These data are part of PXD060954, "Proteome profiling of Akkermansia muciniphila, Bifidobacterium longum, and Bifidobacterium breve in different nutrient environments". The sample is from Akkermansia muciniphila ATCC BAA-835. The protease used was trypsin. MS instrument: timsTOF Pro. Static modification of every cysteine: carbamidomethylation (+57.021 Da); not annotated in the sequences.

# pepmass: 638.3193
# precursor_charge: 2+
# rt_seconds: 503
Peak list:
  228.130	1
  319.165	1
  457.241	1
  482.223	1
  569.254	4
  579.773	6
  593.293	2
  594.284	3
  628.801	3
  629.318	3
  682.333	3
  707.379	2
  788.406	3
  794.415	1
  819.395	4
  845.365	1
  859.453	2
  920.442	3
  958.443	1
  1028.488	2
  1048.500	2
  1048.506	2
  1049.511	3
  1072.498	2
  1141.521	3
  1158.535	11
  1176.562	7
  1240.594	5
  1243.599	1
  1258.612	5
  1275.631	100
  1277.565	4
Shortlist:
* VQQTHLSYDGK [confident, 99%]
PTMs: none
Mass error: -1.1 ppm
Bonds covered: 9 of 10
Protein match: YD repeat protein (Amuc_1143, B2UR84)
Neutral mass: 1274.624 Da
Order not fixed by the main ion series: G10-K11
Peak annotations: 228.13 = b2 | 319.17 = y3 | 457.24 = b4 | 482.22 = y4 | 569.25 = y5 | 579.77 = y10-H2O++ | 629.32 = prec-H2O++ | 682.33 = y6 | 707.38 = b6 | 794.42 = b7 | 819.40 = y7 | 920.44 = y8 | 1048.51 = y9 | 1049.51 = y9 iso1 | 1072.50 = b9 | 1158.54 = y10-H2O | 1176.56 = y10 | 1275.63 = prec